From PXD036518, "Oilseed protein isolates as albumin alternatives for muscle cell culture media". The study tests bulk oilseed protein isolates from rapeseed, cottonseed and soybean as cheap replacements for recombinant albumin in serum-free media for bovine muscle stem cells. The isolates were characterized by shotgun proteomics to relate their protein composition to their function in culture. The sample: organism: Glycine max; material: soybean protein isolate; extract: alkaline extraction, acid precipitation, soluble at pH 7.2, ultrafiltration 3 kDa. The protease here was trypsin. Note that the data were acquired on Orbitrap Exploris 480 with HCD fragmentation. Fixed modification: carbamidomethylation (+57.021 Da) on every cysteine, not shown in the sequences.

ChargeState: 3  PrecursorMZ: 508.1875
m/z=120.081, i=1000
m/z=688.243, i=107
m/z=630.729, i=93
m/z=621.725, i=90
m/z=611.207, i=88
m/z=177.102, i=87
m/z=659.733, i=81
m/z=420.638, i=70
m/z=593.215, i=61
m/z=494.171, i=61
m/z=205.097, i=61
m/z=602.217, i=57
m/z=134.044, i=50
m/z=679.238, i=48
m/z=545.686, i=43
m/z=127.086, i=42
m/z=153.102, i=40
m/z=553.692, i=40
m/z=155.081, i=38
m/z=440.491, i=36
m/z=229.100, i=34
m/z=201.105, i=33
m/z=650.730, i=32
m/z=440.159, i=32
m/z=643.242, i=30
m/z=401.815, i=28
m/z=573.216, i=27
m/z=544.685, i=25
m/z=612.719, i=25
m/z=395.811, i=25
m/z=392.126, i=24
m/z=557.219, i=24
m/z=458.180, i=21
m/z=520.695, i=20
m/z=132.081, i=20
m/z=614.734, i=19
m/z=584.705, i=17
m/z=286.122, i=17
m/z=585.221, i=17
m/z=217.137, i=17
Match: FGPMIQCDLSSDD + a calcium ion in place of two protons (+37.947 Da) (site open) (30%) or anything else (70%)
Neutral mass: 1521.541 Da
Ions assigned: immonium F 120.081; int. GP-CO 127.086; y1 134.044; int. GP 155.081; a2 177.102; int. PM-CO 201.105; b2 205.097; int. PM 229.100; int. GPM 286.122; y11+++ 440.159; y11+++ 13C 440.491